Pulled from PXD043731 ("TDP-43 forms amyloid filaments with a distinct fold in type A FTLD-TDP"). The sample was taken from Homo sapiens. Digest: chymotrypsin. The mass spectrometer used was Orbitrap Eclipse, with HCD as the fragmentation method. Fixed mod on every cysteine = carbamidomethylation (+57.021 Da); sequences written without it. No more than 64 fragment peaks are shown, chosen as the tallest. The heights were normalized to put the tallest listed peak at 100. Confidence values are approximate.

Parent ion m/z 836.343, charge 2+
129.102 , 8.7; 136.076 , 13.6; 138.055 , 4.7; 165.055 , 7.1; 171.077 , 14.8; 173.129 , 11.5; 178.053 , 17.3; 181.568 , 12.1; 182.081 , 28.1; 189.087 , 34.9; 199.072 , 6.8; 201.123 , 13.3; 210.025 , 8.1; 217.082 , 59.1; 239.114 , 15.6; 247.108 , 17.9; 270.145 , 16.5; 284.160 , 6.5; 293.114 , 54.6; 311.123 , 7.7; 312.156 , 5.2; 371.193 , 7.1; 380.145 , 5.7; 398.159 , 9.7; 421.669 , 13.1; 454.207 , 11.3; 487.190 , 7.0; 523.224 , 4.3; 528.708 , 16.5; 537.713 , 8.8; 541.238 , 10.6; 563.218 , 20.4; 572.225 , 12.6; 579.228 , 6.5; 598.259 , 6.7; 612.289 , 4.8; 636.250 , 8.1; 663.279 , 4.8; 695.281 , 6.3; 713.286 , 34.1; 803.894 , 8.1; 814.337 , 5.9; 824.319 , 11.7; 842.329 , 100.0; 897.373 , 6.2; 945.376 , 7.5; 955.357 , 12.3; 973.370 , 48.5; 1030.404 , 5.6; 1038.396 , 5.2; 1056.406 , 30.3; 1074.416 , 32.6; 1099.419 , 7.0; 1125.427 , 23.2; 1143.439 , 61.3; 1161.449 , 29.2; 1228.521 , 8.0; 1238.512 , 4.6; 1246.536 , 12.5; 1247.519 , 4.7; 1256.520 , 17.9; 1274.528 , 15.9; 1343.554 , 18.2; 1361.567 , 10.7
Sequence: HTSQSGDEMTSLSEY
Confidence in the match: very strong, 99%
PTMs: none; Chemical formula: C67H102N18O30S; Calculated monoisotopic mass: 1670.6730 Da
What each peak is: b8 (842.329), b11-H2O (1143.439), int SE (217.082), y2-H2O (293.114), b9 (973.370), int TS (189.087), b7 (713.286), b10 (1074.416), b10-H2O (1056.406), b11 (1161.449), y1 (182.081), b13-H2O (1343.554), b12-H2O (1256.520), b10-H2O++ (528.708), b12 (1274.528), b2 (239.114), int TS-H2O (171.077), imm. Y (136.076), int SL (201.123), b8++ (421.669), b11-H2O++ (572.225), a12 (1246.536), b9-H2O (955.357), b8-H2O (824.319), int SL-CO (173.129), b4 (454.207), b13 (1361.567), b5 (541.238), y3 (398.159), b10++ (537.713), y2 (311.123), a9 (945.376), b9++ (487.190), int SE-H2O (199.072), b6 (598.259), b7-H2O (695.281), a8 (814.337), y3-H2O (380.145), b5-H2O (523.224)